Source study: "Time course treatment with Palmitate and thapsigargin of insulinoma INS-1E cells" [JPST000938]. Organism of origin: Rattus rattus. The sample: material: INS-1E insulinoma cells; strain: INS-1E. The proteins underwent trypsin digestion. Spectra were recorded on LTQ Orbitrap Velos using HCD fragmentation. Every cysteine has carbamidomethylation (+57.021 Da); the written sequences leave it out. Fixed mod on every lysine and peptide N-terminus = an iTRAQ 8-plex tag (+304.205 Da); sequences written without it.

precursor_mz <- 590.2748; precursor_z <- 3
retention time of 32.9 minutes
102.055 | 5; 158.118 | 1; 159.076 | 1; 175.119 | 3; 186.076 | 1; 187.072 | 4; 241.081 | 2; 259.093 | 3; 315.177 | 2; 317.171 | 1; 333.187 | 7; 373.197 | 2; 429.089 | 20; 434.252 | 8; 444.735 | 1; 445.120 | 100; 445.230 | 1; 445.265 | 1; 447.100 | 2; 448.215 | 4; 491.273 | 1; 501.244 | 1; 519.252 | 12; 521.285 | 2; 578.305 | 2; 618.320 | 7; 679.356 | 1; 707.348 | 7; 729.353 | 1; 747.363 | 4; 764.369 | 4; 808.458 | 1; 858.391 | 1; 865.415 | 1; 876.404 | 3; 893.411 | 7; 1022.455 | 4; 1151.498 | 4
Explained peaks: 175.12: y1 +R | 333.19: y3 +SA | 448.22: y4 +D | 519.25: y5 +A | 618.32: y6 +V | 747.36: y7 +E | 876.40: y8 +E | 434.25: b1 +E | 521.29: b2 +S | 578.31: b3 +G | 707.35: b4 +E | 764.37: b5 +G | 893.41: b6 +E | 1022.46: b7 +E | 1151.50: b8 +E | 315.18: y3-H2O | 501.24: y5-H2O | 729.35: y7-H2O | 858.39: y8-H2O | 679.36: a4 | 865.42: a6 | 102.06: imm(E)
Best match: ESGEGEEEVADSAR
Chance of being right: 99%
Precursor mass error: -2.3 ppm
Intensity explained: 39%
Bonds covered: 12 of 13
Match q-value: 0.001
From protein: Leucine rich repeat containing 47 (Lrrc47, F1LT49)
Protein positions: 312-325
Order not shown by the fragments: S12-A13